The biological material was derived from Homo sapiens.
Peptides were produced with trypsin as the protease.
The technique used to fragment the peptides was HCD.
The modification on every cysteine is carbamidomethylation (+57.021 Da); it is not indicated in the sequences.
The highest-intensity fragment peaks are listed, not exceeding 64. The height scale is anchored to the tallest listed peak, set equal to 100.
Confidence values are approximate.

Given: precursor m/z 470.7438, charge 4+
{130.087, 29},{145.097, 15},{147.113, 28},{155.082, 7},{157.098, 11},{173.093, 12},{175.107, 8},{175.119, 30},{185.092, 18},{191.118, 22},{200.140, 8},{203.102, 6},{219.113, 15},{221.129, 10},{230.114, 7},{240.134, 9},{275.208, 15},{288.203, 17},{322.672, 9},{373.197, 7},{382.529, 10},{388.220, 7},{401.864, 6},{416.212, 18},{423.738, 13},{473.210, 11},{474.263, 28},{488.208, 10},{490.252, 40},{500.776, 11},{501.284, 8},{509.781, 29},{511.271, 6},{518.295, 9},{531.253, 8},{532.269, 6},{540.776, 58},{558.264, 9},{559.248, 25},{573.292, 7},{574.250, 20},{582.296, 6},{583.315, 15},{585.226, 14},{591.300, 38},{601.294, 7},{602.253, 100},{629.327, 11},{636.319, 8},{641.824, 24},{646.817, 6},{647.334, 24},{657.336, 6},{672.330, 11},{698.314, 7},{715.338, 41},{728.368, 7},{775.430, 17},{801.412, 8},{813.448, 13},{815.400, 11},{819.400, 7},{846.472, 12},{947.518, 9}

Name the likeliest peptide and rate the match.
[+43.0058]-ASRDEIFATAKENEKK
How sure: 99%

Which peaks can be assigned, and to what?
y1-NH3 130.087, internal AT-CO 145.097, y1 147.113, internal AT-H2O 155.082, internal AT 173.093, internal FA-CO 191.118, internal AK 200.140, internal FA 219.113, y2 275.208, y6²⁺ 388.220, y7²⁺ 423.738, b4 473.210, y8²⁺ 474.263, internal SRDE 488.208, y9-H2O²⁺ 500.776, y9²⁺ 509.781, y4 518.295, y10²⁺ 583.315, b5-NH3 585.226, b5 602.253, y5-H2O 629.327, y5 647.334, b6-NH3 698.314, b6 715.338, y6 775.430, y7 846.472, y8 947.518

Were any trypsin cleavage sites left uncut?
Yes, 3: after R3, K11 and K15.

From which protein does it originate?
Myosin-11 (MYH11, P35749), residues 1666 to 1681.

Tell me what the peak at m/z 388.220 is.
The ion at m/z 388.220 is y6²⁺, corresponding to the last 6 residues (KENEKK), charge 2+.